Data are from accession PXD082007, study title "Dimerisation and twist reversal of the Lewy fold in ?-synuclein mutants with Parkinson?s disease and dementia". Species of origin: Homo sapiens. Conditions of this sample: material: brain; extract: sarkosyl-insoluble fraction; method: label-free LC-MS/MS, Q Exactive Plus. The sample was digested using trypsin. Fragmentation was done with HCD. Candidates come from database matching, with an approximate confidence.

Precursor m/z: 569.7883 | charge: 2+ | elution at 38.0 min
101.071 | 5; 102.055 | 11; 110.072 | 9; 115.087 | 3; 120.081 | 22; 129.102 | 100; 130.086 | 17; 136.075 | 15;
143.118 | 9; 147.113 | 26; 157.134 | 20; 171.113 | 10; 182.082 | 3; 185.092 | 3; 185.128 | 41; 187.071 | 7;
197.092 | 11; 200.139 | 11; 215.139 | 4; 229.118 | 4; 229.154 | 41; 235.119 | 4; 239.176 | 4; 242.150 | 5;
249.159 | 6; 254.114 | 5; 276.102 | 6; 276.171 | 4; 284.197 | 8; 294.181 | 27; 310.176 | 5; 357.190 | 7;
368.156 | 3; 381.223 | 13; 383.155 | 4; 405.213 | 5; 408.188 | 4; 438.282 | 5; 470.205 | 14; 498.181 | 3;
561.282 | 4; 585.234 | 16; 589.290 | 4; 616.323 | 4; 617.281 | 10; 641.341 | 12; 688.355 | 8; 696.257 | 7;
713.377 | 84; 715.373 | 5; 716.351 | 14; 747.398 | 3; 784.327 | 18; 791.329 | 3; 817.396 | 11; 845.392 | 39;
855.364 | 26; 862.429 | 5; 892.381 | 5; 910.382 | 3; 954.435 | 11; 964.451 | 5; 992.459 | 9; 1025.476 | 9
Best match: SRGC(+57.02)GVVEFK
Match confidence: 90%
Mods: carbamidomethylation on C4
Explained intensity: 38%
Organism: Homo sapiens
Observed mass: 1137.562 Da
Residues whose order the peaks leave open: S1-V6
Interpreted peaks:
y1-H2O: 129.102
b8: 845.392
y2: 294.181
y1: 147.113
Imm-F: 120.081
y1-NH3: 130.086
b7: 716.351
Imm-E: 102.055
a8: 817.396
b6: 617.281
b9: 992.459
a7: 688.355
y3-H2O: 405.213
a6: 589.290
y2-H2O: 276.171